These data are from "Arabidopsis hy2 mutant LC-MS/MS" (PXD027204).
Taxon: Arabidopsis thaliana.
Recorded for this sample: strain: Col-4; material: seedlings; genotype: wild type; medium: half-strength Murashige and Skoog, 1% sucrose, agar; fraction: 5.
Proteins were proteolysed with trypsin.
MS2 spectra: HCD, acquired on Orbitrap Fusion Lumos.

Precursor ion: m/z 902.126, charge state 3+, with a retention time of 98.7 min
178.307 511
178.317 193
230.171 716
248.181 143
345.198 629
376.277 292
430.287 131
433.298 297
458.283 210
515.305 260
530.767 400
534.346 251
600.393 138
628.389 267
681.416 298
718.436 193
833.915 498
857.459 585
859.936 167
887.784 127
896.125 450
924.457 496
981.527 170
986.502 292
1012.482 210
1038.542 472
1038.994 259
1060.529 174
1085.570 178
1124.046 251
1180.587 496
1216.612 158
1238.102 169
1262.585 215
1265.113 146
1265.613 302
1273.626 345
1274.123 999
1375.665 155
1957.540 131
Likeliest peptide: [TMT6plex]-DLGINDEVMLLSDGNGEFTGK[TMT6plex] with a sodium ion in place of a proton (+21.982 Da) (unlocalised)
Certainty: 90%
Source protein: Peroxiredoxin-2E, chloroplastic (PRXIIE, Q949U7) | Position in protein: 161-181 | Species: Arabidopsis thaliana | Neutral mass: 2703.356 Da
What each peak is: {"230.171": "tag ion", "345.198": "b1", "857.459": "b6", "924.457": "y15++", "1180.587": "y20++", "1038.542": "y8", "896.125": "precursor-H2O+++", "681.416": "y4", "433.298": "y2", "376.277": "y1", "986.502": "b7", "628.389": "b4", "515.305": "b3", "1038.994": "y17++", "1124.046": "y19++", "534.346": "y3", "1262.585": "y10", "458.283": "b2", "1085.570": "b8", "981.527": "y7", "859.936": "y14++", "1216.612": "b9", "1375.665": "y11", "600.393": "a4", "430.287": "a2"}